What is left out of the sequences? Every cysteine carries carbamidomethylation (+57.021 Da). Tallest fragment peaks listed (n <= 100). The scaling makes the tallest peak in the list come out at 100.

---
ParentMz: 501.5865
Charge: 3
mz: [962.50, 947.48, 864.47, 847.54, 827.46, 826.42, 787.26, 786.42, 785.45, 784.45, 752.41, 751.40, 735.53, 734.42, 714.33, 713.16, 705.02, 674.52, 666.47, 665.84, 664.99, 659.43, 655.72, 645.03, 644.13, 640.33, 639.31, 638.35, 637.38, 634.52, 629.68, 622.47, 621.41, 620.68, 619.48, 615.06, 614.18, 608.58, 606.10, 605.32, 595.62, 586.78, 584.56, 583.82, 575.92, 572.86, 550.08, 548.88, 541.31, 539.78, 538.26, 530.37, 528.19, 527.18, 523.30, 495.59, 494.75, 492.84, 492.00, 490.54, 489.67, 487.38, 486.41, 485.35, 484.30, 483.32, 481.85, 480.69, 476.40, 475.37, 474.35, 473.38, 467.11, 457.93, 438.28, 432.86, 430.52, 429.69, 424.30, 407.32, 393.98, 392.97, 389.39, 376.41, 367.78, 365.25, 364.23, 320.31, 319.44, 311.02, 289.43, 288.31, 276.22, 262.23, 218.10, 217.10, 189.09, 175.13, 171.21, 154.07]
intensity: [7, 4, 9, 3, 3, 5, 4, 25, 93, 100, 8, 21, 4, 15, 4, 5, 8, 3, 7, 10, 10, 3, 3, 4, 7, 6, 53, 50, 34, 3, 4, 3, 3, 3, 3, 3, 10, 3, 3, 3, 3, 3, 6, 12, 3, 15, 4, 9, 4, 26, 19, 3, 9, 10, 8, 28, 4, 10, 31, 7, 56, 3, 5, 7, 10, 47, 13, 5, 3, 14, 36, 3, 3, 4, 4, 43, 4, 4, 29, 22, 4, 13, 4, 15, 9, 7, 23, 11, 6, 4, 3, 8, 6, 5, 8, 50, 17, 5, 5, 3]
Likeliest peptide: HGQTVDLLTMMTR - 0.99
Molecular formula: C62H107N19O20S2; Precursor error: -0.3 ppm; Matched intensity: 32%; Bonds covered: 8 of 12; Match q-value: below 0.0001; Precursor neutral mass: 1501.738 Da; Order not fixed by the main ion series: H1-V5
Assignments: y1 at 175.13, y2 at 276.22, b7^2+ at 376.41, y3 at 407.32, b8^2+ at 432.86, b9-18^2+ at 474.35, y8-18^2+ at 481.85, b9^2+ at 483.32, precursor-18^3+ at 495.59, b5 at 523.30, y4 at 538.26, b10^2+ at 548.88, b6 at 638.35, y5 at 639.31, y5 isotope at 640.33, b12^2+ at 664.99, y6-18 or b7-17 at 734.42, b7 at 751.40, b8 at 864.47

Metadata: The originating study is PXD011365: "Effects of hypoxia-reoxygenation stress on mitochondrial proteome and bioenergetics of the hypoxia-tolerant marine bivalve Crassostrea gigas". The sample originates from Magallana gigas. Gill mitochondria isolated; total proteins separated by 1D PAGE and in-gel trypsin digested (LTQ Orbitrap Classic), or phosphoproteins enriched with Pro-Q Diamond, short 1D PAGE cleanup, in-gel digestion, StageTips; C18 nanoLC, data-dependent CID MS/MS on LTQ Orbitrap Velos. Sample conditions: material: gill mitochondria; extract: phosphoprotein-enriched mitochondrial proteins. Cleaved with trypsin. Low-resolution MS/MS; allow 0.5 m/z on fragment masses.